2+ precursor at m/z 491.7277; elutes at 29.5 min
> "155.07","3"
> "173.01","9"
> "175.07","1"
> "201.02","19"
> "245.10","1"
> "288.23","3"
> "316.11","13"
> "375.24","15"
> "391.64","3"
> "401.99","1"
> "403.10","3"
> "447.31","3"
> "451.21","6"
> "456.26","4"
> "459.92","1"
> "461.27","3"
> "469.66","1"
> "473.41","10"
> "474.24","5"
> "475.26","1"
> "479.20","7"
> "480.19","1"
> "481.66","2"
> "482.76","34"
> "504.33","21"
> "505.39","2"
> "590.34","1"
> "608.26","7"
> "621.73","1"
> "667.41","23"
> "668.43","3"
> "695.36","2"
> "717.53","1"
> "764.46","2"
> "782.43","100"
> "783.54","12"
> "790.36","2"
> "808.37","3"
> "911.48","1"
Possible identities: {"AEDYESLR": "99%"}
Molecular formula: C41H63N11O17 | Monoisotopic mass: 981.4403 Da | Bond coverage: 6 of 7 | Protein: ATP-dependent helicase/nuclease subunit A (addA, A0A1M5ZV60) | Measured neutral mass: 981.441 Da
Peak annotations: 173.01 [a2], 201.02 [b2], 316.11 [b3], 375.24 [y3], 391.64 [y6^2], 447.31 [y7-H2O^2], 451.21 [a4], 456.26 [y7^2], 461.27 [b4-H2O], 479.20 [b4], 480.19 [b4 isotope], 482.76 [precursor-H2O^2], 504.33 [y4], 505.39 [y4 isotope], 608.26 [b5], 667.41 [y5], 668.43 [y5 isotope], 764.46 [y6-H2O], 782.43 [y6], 783.54 [y6 isotope], 790.36 [b7-H2O], 808.37 [b7]

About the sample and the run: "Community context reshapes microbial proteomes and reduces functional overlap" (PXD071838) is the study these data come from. The protease here was trypsin. The experiment used CID for fragmentation. Fragment tolerance: 0.5 m/z.